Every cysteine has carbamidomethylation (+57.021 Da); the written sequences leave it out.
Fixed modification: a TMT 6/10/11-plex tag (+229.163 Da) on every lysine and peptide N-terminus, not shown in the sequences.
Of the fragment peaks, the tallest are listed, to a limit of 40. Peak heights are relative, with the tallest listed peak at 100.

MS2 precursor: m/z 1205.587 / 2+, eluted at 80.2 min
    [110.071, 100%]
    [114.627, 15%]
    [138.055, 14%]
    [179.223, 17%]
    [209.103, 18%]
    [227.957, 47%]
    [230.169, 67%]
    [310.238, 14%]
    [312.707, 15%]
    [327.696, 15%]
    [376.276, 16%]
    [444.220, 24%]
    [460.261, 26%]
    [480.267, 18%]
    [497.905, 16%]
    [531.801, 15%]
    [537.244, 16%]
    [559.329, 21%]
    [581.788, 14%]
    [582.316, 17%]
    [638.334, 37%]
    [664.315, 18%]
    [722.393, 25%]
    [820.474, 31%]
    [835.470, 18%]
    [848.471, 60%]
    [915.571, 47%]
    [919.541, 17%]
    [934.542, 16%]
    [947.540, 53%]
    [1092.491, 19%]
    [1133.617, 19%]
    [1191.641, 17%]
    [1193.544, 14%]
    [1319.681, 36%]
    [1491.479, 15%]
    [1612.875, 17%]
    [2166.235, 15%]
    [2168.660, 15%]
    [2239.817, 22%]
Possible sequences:
1) YSTGPIVWGEPGTNGQHAFY (probable)
Modifications: only the fixed ones
Calculated mass: 2409.1593 Da
Intensity explained: 45%
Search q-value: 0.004
From protein: Glucose-6-phosphate isomerase (Pgi, P52029)
Location: 377-396
Protein's organism: Drosophila melanogaster
Specificity: one end was not made by the enzyme
Order not shown by the fragments: Y1-S2, T3-G4, P5-I6, G9-E10, P11-Q16, H17-Y20
Assigned peaks: 110.071: immonium H, 230.169: intact tag, 848.471: b6, 947.540: b7, 638.334: b4, 1319.681: b10, 820.474: a6, 1133.617: b8, 480.267: b2, 919.541: a7, 537.244: y4

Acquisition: Sample: Drosophila melanogaster. Experimental condition: material: embryos; time: 18-24 h after egg laying; extract: anti-HA immunoprecipitation; mixed conditions: BRWD3-HA IP and Oregon-R control IP, 3 replicates each. For digestion, trypsin was used. The mass spectrometer used was Orbitrap Fusion, with HCD as the fragmentation method.